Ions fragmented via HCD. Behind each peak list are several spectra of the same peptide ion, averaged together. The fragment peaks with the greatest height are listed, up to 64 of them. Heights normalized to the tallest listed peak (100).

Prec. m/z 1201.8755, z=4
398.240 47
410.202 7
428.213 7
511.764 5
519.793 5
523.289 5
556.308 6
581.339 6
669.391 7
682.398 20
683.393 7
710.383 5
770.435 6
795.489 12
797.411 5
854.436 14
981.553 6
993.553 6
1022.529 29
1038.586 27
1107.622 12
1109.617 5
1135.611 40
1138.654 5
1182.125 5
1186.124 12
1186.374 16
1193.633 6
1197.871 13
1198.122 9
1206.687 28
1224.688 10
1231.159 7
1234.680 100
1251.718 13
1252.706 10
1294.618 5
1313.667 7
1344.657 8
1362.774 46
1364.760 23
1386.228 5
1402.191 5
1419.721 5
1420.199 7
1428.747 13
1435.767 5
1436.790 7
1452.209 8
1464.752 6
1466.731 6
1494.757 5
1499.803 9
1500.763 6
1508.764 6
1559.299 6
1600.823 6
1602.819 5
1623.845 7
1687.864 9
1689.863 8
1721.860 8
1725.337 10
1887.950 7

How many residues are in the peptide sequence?
45 residues long.

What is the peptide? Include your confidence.
#1 Q(-17.03)VTLRESGPALVKPTQTLTLTC(+57.02)TFSGFSLSTAGM(+15.99)SVGWIRQPPGK - near certain

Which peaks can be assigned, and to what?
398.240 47 y4+
410.202 7 none
428.213 7 int PTQT
511.764 5 b10++
519.793 5 y9++
523.289 5 none
556.308 6 none
581.339 6 b5+
669.391 7 none
682.398 20 y6+
683.393 7 y6+ 13C
710.383 5 b6+
770.435 6 none
795.489 12 y7+
797.411 5 b7+
854.436 14 b8+
981.553 6 y8+
993.553 6 b19-H2O++
1022.529 29 b10+
1038.586 27 y9+
1107.622 12 a11+
1109.617 5 b21++
1135.611 40 b11+
1138.654 5 none
1182.125 5 none
1186.124 12 none
1186.374 16 none
1193.633 6 none
1197.871 13 none
1198.122 9 none
1206.687 28 y11-H2O+
1224.688 10 y11+
1231.159 7 b23-H2O++
1234.680 100 b12+
1251.718 13 none
1252.706 10 none
1294.618 5 none
1313.667 7 none
1344.657 8 y25++
1362.774 46 b13+
1364.760 23 y13-CH4SO+
1386.228 5 none
1402.191 5 none
1419.721 5 none
1420.199 7 none
1428.747 13 y13+
1435.767 5 y14-CH4SO+
1436.790 7 y14-CH4SO+ 13C
1452.209 8 none
1464.752 6 none
1466.731 6 none
1494.757 5 none
1499.803 9 y14+
1500.763 6 none
1508.764 6 none
1559.299 6 b29++
1600.823 6 y15+
1602.819 5 b30++
1623.845 7 y16-CH4SO+
1687.864 9 y16+
1689.863 8 y32-CH4SO++
1721.860 8 y32++
1725.337 10 none
1887.950 7 y18+